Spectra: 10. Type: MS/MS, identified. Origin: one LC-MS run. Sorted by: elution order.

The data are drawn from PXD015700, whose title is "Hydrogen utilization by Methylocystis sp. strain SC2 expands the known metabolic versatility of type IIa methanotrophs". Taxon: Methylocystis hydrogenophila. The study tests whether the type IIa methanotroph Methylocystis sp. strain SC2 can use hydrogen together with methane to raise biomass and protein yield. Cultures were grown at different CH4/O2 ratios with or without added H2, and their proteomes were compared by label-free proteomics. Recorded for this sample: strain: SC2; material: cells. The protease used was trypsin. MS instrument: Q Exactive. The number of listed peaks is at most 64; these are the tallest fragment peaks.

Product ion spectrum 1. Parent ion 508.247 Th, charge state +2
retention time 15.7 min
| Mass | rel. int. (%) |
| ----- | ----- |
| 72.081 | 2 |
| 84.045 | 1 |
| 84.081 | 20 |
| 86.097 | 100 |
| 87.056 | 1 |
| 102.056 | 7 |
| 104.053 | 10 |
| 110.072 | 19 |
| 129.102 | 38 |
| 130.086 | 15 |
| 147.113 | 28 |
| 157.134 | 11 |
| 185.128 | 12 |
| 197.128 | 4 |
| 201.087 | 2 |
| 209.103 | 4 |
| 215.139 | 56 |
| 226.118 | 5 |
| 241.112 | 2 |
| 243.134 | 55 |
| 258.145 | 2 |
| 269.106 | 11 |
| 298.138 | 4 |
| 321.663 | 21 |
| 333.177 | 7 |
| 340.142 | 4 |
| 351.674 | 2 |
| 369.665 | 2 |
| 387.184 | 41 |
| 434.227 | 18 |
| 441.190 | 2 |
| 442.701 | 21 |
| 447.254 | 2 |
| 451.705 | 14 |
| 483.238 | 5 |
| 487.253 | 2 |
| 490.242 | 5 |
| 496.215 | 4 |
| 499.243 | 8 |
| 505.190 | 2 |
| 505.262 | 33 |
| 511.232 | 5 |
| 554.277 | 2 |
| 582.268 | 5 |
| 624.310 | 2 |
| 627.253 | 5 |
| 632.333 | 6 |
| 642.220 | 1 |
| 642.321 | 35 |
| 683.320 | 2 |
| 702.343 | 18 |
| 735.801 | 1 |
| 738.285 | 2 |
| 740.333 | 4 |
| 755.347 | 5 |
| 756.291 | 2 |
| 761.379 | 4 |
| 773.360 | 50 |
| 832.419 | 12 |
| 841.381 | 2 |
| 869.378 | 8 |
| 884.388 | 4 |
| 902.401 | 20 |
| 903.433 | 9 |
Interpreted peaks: {"84.045": "E-18 immonium", "84.081": "K-17 immonium", "86.097": "L/I immonium", "102.056": "E immonium", "104.053": "M immonium", "110.072": "H immonium", "129.102": "y(1)-18", "130.086": "y(1)-17", "147.113": "y(1)", "209.103": "y(4)-17^2+", "215.139": "a(2)", "241.112": "internal MH-28", "243.134": "b(2)", "258.145": "y(2)-18", "269.106": "internal MH", "321.663": "y(6)^2+", "333.177": "y(3)", "340.142": "internal MHA", "387.184": "y(7)^2+", "434.227": "y(4)", "441.190": "internal MHAT", "442.701": "y(8)-18^2+", "451.705": "y(8)^2+", "483.238": "a(4)", "487.253": "y(5)-18", "499.243": "p-18^2+", "505.262": "y(5)", "511.232": "b(4)", "554.277": "a(5)", "582.268": "b(5)", "624.310": "y(6)-18", "642.321": "y(6)", "683.320": "b(6)", "740.333": "b(7)", "755.347": "y(7)-18", "773.360": "y(7)", "841.381": "a(8)", "869.378": "b(8)", "884.388": "y(8)-18", "902.401": "y(8)"}
Plausible peptides:
1. LEMHATGEK	99%
Mods: none | Calculated mass: 1014.4804 Da | Neutral mass: 1014.479 Da

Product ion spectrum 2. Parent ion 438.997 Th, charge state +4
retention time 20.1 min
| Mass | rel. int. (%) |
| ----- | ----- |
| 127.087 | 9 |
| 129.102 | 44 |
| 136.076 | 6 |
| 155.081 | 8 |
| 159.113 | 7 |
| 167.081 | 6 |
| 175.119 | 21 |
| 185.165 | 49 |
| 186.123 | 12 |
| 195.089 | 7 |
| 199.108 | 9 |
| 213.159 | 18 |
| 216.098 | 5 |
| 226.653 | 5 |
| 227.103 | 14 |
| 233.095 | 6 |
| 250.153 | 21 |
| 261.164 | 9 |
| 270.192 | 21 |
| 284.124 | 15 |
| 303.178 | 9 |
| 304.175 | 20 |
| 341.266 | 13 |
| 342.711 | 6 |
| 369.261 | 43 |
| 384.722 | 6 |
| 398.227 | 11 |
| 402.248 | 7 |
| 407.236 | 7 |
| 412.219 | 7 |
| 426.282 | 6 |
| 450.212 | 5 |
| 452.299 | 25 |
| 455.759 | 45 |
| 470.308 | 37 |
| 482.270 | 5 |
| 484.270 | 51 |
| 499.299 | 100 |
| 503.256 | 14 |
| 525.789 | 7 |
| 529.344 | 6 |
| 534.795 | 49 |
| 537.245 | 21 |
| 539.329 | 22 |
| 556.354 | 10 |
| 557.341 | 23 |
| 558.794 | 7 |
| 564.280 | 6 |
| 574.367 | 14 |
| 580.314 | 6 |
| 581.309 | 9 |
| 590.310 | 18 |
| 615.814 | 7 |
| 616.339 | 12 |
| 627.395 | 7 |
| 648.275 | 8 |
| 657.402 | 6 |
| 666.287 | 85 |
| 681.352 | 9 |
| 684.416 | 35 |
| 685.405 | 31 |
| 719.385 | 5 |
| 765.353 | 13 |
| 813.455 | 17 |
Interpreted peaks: {"127.087": "b(2)-17^2+", "155.081": "internal GP", "175.119": "y(1)", "185.165": "internal LV-28", "186.123": "internal GK", "199.108": "internal PE-28", "213.159": "internal LV", "216.098": "internal SQ", "226.653": "b(4)-18^2+", "227.103": "internal PE", "250.153": "y(4)^2+", "270.192": "b(2)", "284.124": "internal GPE", "303.178": "y(2)", "304.175": "y(8)^3+", "341.266": "a(3)", "342.711": "y(6)^2+", "369.261": "b(3)", "384.722": "b(7)-18^2+", "398.227": "y(7)-18^2+", "402.248": "y(3)", "407.236": "y(7)^2+", "412.219": "internal PEGK", "452.299": "b(4)-18", "455.759": "y(8)^2+", "470.308": "b(4)", "482.270": "y(4)-17", "484.270": "y(9)^2+", "499.299": "y(4)", "525.789": "y(10)-18^2+", "529.344": "a(5)", "534.795": "y(10)^2+", "539.329": "b(5)-18", "557.341": "b(5)", "590.310": "y(11)-17^2+", "627.395": "y(5)", "657.402": "a(6)", "684.416": "y(6)", "685.405": "b(6)", "813.455": "y(7)"}
Plausible peptides:
1. RLVTSQTGPEGKPVQR	99%
Mods: none | Calculated mass: 1751.9642 Da | Neutral mass: 1751.959 Da

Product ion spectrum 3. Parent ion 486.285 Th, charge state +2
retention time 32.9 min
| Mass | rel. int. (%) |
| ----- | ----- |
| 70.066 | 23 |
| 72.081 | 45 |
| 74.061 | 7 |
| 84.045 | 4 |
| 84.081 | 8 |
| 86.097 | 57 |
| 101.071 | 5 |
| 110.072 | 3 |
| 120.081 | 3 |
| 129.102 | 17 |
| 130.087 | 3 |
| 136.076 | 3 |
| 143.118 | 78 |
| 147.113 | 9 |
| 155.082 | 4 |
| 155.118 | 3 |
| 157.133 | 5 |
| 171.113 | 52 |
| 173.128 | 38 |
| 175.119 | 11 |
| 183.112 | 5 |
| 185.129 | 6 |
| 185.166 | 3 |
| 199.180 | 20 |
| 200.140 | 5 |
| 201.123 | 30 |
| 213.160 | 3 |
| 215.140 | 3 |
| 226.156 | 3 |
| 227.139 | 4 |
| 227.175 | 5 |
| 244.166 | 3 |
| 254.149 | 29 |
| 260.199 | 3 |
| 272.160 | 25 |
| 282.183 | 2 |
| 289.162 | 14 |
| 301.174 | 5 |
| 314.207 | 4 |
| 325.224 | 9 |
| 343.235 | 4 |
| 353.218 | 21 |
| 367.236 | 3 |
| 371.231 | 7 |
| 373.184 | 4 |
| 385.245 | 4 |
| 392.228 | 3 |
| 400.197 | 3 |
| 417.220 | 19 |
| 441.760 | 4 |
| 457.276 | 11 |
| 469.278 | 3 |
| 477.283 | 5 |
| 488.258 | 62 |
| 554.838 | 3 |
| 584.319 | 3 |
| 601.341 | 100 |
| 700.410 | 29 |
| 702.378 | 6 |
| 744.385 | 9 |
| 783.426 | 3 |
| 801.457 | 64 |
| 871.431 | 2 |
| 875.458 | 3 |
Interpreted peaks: {"72.081": "V immonium", "74.061": "T immonium", "84.045": "Q-17 immonium", "86.097": "L/I immonium", "101.071": "Q immonium", "143.118": "a(2)", "157.133": "internal LA-28", "171.113": "b(2)", "173.128": "internal VT-28", "175.119": "y(1)", "183.112": "internal VT-18", "185.129": "internal LA", "185.166": "internal VL-28", "201.123": "internal VT", "213.160": "internal VL", "244.166": "a(3)", "254.149": "b(3)-18", "272.160": "b(3)", "289.162": "y(3)", "301.174": "y(6)^2+", "314.207": "internal TVL", "343.235": "a(4)", "353.218": "b(4)-18", "371.231": "b(4)", "385.245": "internal TVLA", "392.228": "y(8)-18^2+", "400.197": "y(4)-17", "417.220": "y(4)", "441.760": "y(9)-18^2+", "477.283": "p-18^2+", "488.258": "y(5)", "584.319": "y(6)-17", "601.341": "y(6)", "700.410": "y(7)", "801.457": "y(8)"}
Plausible peptides:
1. AVTVLAQGGR	99%
Mods: none | Calculated mass: 970.5560 Da | Neutral mass: 970.555 Da

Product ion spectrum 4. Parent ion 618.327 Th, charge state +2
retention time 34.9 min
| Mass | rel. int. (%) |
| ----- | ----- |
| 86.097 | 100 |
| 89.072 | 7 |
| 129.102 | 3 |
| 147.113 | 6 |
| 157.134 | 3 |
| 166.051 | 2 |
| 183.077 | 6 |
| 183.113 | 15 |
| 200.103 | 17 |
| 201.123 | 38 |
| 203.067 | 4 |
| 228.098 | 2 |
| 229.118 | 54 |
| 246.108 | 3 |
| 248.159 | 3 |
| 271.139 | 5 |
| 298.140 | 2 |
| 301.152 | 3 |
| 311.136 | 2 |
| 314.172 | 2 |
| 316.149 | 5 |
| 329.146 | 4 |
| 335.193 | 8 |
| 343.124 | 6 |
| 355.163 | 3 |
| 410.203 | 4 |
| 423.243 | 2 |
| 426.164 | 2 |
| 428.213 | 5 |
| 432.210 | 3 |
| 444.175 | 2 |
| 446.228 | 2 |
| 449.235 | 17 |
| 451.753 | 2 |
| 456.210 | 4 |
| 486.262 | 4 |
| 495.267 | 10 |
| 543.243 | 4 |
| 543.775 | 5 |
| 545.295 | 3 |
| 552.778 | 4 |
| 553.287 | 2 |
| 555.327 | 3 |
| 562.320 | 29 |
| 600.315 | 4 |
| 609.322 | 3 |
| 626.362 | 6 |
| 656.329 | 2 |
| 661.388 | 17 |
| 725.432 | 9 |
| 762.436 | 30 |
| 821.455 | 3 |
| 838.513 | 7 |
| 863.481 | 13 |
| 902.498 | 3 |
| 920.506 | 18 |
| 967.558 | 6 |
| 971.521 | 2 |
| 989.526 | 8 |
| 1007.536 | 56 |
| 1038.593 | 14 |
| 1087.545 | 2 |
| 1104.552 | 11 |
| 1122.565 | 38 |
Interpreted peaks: {"86.097": "L/I immonium", "129.102": "y(1)-18", "147.113": "y(1)", "201.123": "a(2)", "203.067": "internal DS", "228.098": "internal SGT-18", "229.118": "b(2)", "246.108": "internal SGT", "248.159": "y(2)", "298.140": "b(3)-18", "316.149": "b(3)", "335.193": "y(3)", "355.163": "b(4)-18", "423.243": "y(8)-18^2+", "432.210": "y(4)-17", "449.235": "y(4)", "451.753": "y(9)-18^2+", "456.210": "b(5)-18", "495.267": "y(10)-18^2+", "545.295": "y(5)-17", "552.778": "y(11)-18^2+", "562.320": "y(5)", "609.322": "p-18^2+", "656.329": "b(7)-18", "661.388": "y(6)", "762.436": "y(7)", "863.481": "y(8)", "902.498": "y(9)-18", "920.506": "y(9)", "989.526": "y(10)-18", "1007.536": "y(10)", "1104.552": "y(11)-18", "1122.565": "y(11)"}
Plausible peptides:
1. IDSGTTVLNSTK	99%
Mods: none | Calculated mass: 1234.6405 Da | Neutral mass: 1234.639 Da

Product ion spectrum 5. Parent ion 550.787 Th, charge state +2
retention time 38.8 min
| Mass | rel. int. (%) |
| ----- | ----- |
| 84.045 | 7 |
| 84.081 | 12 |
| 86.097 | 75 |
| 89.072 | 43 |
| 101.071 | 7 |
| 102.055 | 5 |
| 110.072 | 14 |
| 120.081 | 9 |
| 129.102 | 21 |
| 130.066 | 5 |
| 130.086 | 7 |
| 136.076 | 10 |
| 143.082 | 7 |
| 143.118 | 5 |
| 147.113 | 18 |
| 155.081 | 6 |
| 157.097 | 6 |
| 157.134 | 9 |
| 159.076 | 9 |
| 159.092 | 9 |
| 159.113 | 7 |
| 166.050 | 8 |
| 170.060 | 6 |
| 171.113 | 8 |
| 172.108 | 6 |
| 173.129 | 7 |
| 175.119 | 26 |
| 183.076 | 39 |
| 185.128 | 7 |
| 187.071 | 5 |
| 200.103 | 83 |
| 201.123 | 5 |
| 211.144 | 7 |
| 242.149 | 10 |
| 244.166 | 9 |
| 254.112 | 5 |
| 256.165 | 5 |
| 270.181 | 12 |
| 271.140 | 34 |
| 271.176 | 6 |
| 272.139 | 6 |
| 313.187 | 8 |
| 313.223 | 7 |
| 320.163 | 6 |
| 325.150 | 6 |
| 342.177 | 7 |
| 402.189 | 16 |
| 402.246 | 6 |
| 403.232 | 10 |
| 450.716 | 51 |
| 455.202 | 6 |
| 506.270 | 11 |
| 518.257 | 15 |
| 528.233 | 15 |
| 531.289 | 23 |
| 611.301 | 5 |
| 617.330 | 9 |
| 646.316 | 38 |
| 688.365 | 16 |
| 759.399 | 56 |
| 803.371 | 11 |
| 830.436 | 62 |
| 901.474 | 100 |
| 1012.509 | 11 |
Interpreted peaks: {"84.045": "E-18 immonium", "86.097": "L/I immonium", "101.071": "Q immonium", "102.055": "E immonium", "143.082": "internal AA", "157.134": "internal AL-28", "172.108": "a(2)", "175.119": "y(1)", "183.076": "b(2)-17", "185.128": "internal AL", "200.103": "b(2)", "254.112": "b(3)-17", "256.165": "internal AAL", "271.140": "b(3)", "325.150": "b(4)-17", "342.177": "b(4)", "402.246": "y(3)", "506.270": "y(9)-18^2+", "531.289": "y(4)", "646.316": "y(5)", "759.399": "y(6)", "830.436": "y(7)", "901.474": "y(8)", "1012.509": "y(9)-17"}
Plausible peptides:
1. AQAALDELNR	99%
Mods: none | Calculated mass: 1099.5622 Da | Neutral mass: 1099.559 Da

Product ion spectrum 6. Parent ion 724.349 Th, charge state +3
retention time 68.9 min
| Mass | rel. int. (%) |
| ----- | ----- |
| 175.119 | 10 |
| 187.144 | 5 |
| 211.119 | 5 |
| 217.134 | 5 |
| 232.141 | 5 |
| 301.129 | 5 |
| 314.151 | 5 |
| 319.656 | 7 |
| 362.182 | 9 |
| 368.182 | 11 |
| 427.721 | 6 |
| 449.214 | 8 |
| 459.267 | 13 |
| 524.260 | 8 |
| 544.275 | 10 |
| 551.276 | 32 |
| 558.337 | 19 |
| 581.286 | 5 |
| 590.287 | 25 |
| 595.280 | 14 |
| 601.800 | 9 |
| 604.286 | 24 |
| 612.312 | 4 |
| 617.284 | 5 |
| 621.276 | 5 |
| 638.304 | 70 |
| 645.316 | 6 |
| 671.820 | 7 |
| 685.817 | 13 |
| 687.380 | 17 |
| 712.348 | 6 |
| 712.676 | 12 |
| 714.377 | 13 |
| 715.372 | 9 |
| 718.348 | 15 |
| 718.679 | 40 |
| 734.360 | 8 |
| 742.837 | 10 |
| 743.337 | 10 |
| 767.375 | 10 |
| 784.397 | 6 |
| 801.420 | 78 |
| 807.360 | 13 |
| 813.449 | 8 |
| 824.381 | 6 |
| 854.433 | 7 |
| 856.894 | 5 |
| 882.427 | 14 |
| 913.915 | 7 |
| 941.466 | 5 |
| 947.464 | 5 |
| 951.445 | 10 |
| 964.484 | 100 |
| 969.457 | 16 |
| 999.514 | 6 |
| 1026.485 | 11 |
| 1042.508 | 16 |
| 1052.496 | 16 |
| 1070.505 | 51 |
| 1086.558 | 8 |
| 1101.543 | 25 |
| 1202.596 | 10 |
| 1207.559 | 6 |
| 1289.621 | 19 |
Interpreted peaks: {"175.119": "y(1)", "232.141": "y(2)", "301.129": "internal HY", "319.656": "b(5)^2+", "368.182": "b(6)^2+", "459.267": "y(4)", "524.260": "b(4)", "551.276": "y(9)^2+", "558.337": "y(5)", "595.280": "b(10)-18^2+", "601.800": "y(10)^2+", "604.286": "b(10)^2+", "621.276": "b(5)-17", "638.304": "b(5)", "645.316": "y(11)^2+", "685.817": "b(11)^2+", "687.380": "y(6)", "718.348": "p-18^3+", "718.679": "p-17^3+", "742.837": "b(12)^2+", "743.337": "b(12)^2+ M+1", "767.375": "y(13)^2+", "784.397": "y(7)-17", "801.420": "y(7)", "807.360": "b(13)^2+", "854.433": "a(7)", "856.894": "b(14)^2+", "882.427": "b(7)", "913.915": "b(15)^2+", "941.466": "a(8)", "947.464": "y(8)-17", "951.445": "b(8)-18", "964.484": "y(8)", "969.457": "b(8)", "1042.508": "a(9)", "1052.496": "b(9)-18", "1070.505": "b(9)", "1101.543": "y(9)", "1202.596": "y(10)", "1207.559": "b(10)", "1289.621": "y(11)"}
Plausible peptides:
1. RGFYNPFSTHYNEVNLGR	99%
Mods: none | Calculated mass: 2170.0344 Da | Neutral mass: 2170.025 Da

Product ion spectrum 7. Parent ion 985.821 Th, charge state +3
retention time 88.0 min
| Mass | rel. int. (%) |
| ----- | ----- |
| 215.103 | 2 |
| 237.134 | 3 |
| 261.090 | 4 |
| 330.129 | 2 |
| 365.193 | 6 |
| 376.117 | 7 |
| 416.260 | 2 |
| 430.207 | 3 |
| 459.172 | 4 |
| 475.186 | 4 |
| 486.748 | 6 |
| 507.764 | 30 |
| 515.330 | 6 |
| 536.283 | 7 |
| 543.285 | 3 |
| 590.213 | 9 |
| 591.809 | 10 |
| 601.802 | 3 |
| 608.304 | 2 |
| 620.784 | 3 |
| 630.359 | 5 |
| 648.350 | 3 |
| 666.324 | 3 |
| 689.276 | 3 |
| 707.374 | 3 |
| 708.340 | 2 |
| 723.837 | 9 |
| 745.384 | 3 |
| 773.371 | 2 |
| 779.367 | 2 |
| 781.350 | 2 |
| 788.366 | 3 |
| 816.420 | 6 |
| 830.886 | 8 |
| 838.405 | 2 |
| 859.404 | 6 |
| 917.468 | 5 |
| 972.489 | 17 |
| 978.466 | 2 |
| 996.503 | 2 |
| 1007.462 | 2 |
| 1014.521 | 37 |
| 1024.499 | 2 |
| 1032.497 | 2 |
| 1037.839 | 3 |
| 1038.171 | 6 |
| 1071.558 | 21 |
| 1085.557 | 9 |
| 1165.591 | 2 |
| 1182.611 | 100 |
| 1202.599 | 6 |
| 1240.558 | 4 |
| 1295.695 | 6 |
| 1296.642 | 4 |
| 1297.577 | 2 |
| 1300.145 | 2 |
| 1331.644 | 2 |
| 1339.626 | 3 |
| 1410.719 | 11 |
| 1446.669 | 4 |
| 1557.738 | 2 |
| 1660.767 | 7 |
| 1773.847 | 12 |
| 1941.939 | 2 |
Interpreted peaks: {"215.103": "internal DV", "237.134": "b(2)", "261.090": "internal ME", "330.129": "internal DVD", "365.193": "b(3)", "376.117": "internal MED", "416.260": "y(3)", "430.207": "b(9)^2+", "459.172": "internal EDVD", "475.186": "internal VMED", "486.748": "b(10)^2+", "507.764": "y(9)^2+", "515.330": "y(4)", "536.283": "b(11)^2+", "543.285": "y(10)^2+", "591.809": "y(11)^2+", "601.802": "b(12)^2+", "630.359": "y(5)", "648.350": "y(12)^2+", "666.324": "b(13)^2+", "723.837": "b(14)^2+", "745.384": "y(6)", "773.371": "b(15)^2+", "788.366": "b(8)", "816.420": "y(7)", "830.886": "b(16)^2+", "859.404": "b(9)", "917.468": "y(8)", "972.489": "b(10)", "996.503": "y(9)-18", "1014.521": "y(9)", "1071.558": "b(11)", "1085.557": "y(10)", "1165.591": "y(11)-17", "1182.611": "y(11)", "1202.599": "b(12)", "1295.695": "y(12)", "1331.644": "b(13)", "1410.719": "y(13)", "1446.669": "b(14)", "1660.767": "b(16)", "1773.847": "b(17)", "1941.939": "b(19)"}
Plausible peptides:
1. VHQPGGPDALVMEDVDLPAPTADDVQIR	99%
Mods: none | Calculated mass: 2954.4444 Da | Neutral mass: 2954.441 Da

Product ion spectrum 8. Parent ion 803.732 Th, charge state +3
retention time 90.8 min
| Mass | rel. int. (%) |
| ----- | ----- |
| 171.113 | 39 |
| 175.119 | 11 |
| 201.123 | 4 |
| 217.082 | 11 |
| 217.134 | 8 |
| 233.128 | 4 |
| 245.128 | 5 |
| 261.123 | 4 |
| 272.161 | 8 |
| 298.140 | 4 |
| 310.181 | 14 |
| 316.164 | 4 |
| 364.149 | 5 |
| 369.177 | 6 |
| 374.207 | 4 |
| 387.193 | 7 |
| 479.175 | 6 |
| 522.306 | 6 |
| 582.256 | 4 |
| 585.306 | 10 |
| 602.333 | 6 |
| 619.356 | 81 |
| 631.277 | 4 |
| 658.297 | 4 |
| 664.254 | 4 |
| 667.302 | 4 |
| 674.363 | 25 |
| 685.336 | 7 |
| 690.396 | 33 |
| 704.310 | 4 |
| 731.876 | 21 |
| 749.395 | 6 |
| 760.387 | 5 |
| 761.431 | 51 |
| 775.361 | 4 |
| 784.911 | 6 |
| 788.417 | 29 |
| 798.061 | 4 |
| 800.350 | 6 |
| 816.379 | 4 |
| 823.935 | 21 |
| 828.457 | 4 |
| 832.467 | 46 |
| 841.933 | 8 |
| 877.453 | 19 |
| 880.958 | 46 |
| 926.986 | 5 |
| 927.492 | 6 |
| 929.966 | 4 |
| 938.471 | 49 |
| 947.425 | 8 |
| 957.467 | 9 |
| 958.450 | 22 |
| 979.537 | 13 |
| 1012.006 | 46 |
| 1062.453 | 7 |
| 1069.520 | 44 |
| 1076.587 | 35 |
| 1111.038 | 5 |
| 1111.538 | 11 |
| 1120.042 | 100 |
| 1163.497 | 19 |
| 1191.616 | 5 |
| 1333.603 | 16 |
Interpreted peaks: {"171.113": "b(2)", "175.119": "y(1)", "201.123": "internal VT", "217.082": "internal TD", "217.134": "internal PF-28", "233.128": "internal PY-28", "245.128": "internal PF", "261.123": "internal PY", "272.161": "b(3)", "310.181": "y(5)^2+", "316.164": "internal PFA", "364.149": "internal TDF", "369.177": "b(4)-18", "374.207": "internal PYL", "479.175": "internal TDFD", "522.306": "y(4)", "602.333": "y(5)-17", "619.356": "y(5)", "631.277": "b(6)-18", "658.297": "b(12)-18^2+", "667.302": "b(12)^2+", "674.363": "y(12)^2+", "690.396": "y(6)", "731.876": "y(13)^2+", "761.431": "y(7)", "788.417": "y(14)^2+", "798.061": "p-17^3+", "823.935": "y(15)^2+", "832.467": "y(8)", "880.958": "y(16)^2+", "929.966": "y(17)-17^2+", "938.471": "y(17)^2+", "979.537": "y(9)", "1012.006": "y(18)^2+", "1069.520": "y(19)^2+", "1076.587": "y(10)", "1111.038": "y(20)-18^2+", "1111.538": "y(20)-17^2+", "1120.042": "y(20)^2+", "1191.616": "y(11)", "1333.603": "b(12)"}
Plausible peptides:
1. AVTDFDNAIDRDPFAAAPYLAR	99%
Mods: none | Calculated mass: 2408.1761 Da | Neutral mass: 2408.174 Da

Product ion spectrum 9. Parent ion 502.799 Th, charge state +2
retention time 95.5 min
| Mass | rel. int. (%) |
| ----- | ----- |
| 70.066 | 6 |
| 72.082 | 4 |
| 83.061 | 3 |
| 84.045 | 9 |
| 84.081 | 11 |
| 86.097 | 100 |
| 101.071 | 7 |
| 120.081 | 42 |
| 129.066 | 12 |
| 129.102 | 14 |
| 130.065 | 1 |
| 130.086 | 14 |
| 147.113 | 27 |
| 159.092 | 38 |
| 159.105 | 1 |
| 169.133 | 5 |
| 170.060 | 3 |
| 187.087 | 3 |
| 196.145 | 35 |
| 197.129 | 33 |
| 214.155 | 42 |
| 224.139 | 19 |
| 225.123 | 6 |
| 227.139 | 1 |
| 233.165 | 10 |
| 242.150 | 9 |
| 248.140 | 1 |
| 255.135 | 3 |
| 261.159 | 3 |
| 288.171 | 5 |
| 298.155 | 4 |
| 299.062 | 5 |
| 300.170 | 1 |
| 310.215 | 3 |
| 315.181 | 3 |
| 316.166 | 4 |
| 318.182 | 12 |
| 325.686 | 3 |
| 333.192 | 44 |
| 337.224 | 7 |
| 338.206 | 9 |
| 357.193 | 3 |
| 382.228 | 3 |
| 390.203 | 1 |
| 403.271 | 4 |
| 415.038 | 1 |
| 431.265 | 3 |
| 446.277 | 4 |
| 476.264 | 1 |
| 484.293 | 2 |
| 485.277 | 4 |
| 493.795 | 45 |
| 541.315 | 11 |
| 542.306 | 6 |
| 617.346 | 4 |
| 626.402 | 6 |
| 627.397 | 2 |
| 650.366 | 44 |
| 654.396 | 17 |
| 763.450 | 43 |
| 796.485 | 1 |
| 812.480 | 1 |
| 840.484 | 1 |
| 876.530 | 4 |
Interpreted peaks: {"84.045": "Q-17 immonium", "84.081": "K-17 immonium", "86.097": "L/I immonium", "101.071": "a(1)", "120.081": "F immonium", "129.102": "y(1)-18", "130.086": "y(1)-17", "147.113": "y(1)", "159.092": "W immonium", "214.155": "a(2)", "224.139": "b(2)-18", "225.123": "b(2)-17", "233.165": "internal LF-28", "242.150": "b(2)", "261.159": "internal LF", "300.170": "internal LW", "315.181": "y(2)-18", "316.166": "y(2)-17", "318.182": "internal LFG", "325.686": "y(5)^2+", "333.192": "y(2)", "337.224": "b(3)-18", "338.206": "b(3)-17", "357.193": "internal GLW", "382.228": "y(6)^2+", "431.265": "internal ILFG", "446.277": "y(3)", "484.293": "b(4)-18", "485.277": "b(4)-17", "493.795": "p-18^2+", "541.315": "b(5)-18", "650.366": "y(5)", "654.396": "b(6)-18", "763.450": "y(6)", "840.484": "b(7)-18", "876.530": "y(7)"}
Plausible peptides:
1. QILFGLWK	99%
Mods: none | Calculated mass: 1003.5855 Da | Neutral mass: 1003.583 Da

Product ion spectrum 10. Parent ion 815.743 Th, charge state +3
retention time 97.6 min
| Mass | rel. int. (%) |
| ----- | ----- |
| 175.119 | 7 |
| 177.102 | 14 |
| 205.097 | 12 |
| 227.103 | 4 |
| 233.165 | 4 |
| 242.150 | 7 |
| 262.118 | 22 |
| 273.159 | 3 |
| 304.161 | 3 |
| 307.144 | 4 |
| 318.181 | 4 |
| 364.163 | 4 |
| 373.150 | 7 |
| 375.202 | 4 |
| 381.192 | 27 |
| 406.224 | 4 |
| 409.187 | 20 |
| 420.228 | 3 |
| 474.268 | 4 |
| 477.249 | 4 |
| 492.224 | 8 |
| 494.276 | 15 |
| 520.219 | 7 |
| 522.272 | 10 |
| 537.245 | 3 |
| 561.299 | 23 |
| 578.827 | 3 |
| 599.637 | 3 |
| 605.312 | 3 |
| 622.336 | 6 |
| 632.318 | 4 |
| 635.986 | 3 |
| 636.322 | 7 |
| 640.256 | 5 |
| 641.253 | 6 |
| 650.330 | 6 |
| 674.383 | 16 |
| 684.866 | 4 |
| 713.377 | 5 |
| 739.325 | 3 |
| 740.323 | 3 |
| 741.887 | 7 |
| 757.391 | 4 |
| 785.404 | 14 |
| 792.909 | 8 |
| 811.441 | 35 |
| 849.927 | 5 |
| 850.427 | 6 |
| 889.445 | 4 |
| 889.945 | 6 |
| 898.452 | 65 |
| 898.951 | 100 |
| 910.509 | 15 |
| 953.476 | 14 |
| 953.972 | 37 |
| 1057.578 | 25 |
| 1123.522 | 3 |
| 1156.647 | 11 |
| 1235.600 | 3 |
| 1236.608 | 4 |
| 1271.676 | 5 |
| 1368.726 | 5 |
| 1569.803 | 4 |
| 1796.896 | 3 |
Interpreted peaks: {"175.119": "y(1)", "177.102": "a(2)", "205.097": "b(2)", "227.103": "internal PE", "242.150": "internal IQ", "262.118": "b(3)", "304.161": "y(2)", "318.181": "internal GFI", "381.192": "a(4)", "406.224": "y(7)^2+", "409.187": "b(4)", "474.268": "y(4)", "494.276": "a(5)", "522.272": "b(5)", "561.299": "y(5)", "578.827": "y(10)^2+", "622.336": "a(6)", "632.318": "b(6)-18", "650.330": "b(6)", "674.383": "y(6)", "684.866": "y(12)^2+", "713.377": "y(13)^2+", "741.887": "y(14)^2+", "785.404": "y(15)^2+", "811.441": "y(7)", "849.927": "y(16)^2+", "850.427": "y(16)^2+ M+1", "889.445": "y(17)-18^2+", "889.945": "y(17)-17^2+", "898.452": "y(17)^2+", "898.951": "y(17)^2+ M+1", "910.509": "y(8)", "953.476": "y(18)-18^2+", "953.972": "y(18)-17^2+", "1057.578": "y(9)", "1156.647": "y(10)", "1271.676": "y(11)", "1368.726": "y(12)", "1569.803": "y(15)"}
Plausible peptides:
1. GFGFIQPESGGPDVFVHISAVER	99%
Mods: none | Calculated mass: 2444.2125 Da | Neutral mass: 2444.207 Da